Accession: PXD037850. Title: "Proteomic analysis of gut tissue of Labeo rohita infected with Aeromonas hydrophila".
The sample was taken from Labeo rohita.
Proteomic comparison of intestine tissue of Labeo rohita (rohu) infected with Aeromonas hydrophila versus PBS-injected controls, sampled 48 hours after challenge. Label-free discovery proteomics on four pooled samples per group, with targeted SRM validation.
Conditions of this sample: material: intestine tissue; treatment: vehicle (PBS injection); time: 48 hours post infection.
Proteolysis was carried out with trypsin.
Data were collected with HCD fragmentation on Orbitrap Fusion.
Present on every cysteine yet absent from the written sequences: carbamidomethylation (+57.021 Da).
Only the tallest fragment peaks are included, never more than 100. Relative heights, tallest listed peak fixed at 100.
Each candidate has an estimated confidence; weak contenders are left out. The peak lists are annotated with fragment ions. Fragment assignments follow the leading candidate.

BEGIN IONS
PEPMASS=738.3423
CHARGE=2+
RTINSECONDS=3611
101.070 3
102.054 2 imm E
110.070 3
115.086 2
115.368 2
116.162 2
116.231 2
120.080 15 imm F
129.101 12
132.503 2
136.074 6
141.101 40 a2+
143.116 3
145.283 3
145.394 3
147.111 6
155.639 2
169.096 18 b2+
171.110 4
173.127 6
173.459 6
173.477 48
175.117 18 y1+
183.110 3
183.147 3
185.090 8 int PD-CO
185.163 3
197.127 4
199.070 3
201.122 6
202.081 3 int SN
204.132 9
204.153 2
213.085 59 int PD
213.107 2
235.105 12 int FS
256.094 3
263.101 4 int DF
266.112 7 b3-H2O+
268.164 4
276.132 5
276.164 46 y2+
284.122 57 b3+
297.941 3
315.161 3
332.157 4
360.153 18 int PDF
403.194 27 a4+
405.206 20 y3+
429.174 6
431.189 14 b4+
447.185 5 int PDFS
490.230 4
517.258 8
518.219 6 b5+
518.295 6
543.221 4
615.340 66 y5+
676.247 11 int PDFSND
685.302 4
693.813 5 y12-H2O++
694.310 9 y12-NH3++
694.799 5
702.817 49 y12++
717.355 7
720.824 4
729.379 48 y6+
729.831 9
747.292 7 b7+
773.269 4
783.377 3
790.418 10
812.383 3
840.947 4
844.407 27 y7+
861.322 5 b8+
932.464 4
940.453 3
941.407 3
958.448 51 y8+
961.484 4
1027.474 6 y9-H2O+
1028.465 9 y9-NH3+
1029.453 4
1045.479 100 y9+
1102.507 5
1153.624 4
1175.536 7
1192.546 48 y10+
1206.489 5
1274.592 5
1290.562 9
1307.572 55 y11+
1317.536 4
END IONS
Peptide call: APDFSNDNPLETR 0.99
Modifications: none
Formula: C62H94N18O24
Error: +0.8 ppm
Bond coverage: 11 of 12
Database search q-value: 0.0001